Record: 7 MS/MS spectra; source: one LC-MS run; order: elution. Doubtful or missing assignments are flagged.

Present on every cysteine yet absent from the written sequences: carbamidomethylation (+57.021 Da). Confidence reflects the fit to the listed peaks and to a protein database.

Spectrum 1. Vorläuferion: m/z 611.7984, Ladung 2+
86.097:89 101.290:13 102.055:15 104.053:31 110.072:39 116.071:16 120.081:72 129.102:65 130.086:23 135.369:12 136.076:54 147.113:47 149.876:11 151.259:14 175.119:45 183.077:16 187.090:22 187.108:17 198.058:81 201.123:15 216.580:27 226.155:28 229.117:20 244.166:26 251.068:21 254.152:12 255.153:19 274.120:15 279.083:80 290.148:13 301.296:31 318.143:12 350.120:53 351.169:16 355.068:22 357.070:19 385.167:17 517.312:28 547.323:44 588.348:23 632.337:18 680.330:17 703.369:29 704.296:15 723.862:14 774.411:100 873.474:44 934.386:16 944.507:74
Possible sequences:
1) M(ox)MAVAADTLQR: 0.50
2) MM(ox)AVAADTLQR: 0.50
These differ only in where the modification sits.
Observed mass: 1221.582 Da
Identified fragments (top candidate):
immonium L/I: 86.10
immonium M: 104.05
y1: 175.12
b2: 279.08
b3: 350.12
y4: 517.31
y5: 632.34
y6: 703.37
y7: 774.41
y8: 873.47
y9: 944.51

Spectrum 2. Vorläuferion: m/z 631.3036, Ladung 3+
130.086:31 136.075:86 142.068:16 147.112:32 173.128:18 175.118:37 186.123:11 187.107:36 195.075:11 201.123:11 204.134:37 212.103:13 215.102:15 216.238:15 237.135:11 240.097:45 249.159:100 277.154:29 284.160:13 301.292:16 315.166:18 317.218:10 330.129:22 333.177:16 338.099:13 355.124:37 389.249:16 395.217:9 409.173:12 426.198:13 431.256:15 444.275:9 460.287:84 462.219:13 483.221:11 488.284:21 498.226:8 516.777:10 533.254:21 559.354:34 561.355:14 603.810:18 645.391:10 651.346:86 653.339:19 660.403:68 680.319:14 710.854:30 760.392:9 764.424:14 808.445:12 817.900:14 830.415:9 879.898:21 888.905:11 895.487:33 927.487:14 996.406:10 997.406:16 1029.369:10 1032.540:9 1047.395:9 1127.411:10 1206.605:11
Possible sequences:
1) EQDVDVSSHSYTINGLK: 0.95
Precursor error: -3.7 ppm; Share of listed intensity explained: 32%; Bonds covered: 12 of 16; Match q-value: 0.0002; Observed mass: 1890.889 Da
Identified fragments:
y1-NH3: 130.09
immonium Y: 136.08
y1: 147.11
b2-H2O: 240.10
y3: 317.22
int(DVD): 330.13
b3-H2O: 355.12
y4: 431.26
y9++: 516.78
y11++: 603.81
y6: 645.39
y12++: 653.34
y13++: 710.85
y14++: 760.39
y7: 808.45
y15++: 817.90
y8: 895.49
b9: 997.41
y9: 1032.54
y11: 1206.61

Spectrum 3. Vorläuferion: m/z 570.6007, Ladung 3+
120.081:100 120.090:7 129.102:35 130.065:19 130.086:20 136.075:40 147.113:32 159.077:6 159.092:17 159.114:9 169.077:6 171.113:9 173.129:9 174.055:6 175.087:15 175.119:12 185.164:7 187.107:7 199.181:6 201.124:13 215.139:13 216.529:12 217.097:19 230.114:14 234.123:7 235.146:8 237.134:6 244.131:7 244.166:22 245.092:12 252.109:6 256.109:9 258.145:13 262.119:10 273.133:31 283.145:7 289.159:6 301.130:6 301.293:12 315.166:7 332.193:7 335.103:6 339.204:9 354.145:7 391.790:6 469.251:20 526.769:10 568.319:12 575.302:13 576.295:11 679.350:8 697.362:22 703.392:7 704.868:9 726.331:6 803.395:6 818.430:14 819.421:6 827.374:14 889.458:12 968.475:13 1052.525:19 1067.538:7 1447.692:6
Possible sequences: unknown
Observed mass: 1708.780 Da

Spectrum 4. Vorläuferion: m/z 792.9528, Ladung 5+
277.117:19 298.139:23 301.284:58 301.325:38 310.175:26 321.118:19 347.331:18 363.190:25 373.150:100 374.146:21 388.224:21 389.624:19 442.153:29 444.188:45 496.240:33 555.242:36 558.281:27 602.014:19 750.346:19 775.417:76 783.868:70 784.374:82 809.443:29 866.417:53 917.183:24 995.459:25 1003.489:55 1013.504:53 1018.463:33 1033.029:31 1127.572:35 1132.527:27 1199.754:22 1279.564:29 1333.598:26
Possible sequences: unidentified
Observed mass: 3959.728 Da

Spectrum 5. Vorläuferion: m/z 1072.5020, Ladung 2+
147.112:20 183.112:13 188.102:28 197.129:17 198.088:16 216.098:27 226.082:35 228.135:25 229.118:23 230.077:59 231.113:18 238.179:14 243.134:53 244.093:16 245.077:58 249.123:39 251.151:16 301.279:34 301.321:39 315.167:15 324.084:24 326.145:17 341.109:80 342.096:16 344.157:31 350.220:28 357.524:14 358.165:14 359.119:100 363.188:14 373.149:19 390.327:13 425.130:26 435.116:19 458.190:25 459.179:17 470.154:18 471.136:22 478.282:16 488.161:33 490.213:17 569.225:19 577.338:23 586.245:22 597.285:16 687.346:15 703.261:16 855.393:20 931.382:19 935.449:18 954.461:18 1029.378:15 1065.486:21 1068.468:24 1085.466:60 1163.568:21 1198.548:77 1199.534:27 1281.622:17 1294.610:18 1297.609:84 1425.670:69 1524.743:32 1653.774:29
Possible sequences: unidentified
Observed mass: 2142.989 Da

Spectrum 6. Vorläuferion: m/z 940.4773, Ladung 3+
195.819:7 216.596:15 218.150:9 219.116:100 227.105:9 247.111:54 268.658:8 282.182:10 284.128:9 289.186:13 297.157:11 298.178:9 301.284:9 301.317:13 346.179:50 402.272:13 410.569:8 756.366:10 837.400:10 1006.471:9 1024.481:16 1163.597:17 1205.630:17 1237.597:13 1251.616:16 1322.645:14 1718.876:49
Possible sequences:
1) M(ox)VVSM(ox)TLGLHPWIANIDDTQYLAAK: 0.90
Precursor error: +2.4 ppm; Share of listed intensity explained: 68%; Bonds covered: 9 of 24; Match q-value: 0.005; Observed mass: 2818.410 Da
Identified fragments:
y2: 218.15
a2: 219.12
b2: 247.11
b3-CH4SO: 282.18
y3: 289.19
b3: 346.18
y4: 402.27
y9-H2O: 1006.47
y9: 1024.48
y11: 1251.62
y12: 1322.65
y15: 1718.88

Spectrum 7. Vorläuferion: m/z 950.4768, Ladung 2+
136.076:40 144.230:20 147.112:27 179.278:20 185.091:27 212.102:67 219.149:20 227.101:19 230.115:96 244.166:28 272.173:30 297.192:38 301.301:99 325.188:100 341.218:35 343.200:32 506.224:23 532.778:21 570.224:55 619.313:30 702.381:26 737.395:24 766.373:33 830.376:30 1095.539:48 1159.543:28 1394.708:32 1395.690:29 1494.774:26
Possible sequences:
1) GATIVDALDTLFIM(ox)EM(ox)K: 0.90
Precursor error: +1.1 ppm; Share of listed intensity explained: 47%; Bonds covered: 6 of 16; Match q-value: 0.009; Observed mass: 1898.939 Da
Identified fragments:
y1: 147.11
b3-H2O: 212.10
b3: 230.12
b4-H2O: 325.19
b4: 343.20
y4: 570.22
y5-CH4SO: 619.31
y6: 830.38
y9-CH4SO: 1095.54
y9: 1159.54

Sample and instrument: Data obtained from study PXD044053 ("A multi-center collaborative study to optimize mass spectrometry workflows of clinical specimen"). The sample material stems from Homo sapiens. The proteins underwent trypsin digestion. Tandem mass spectra were obtained by HCD.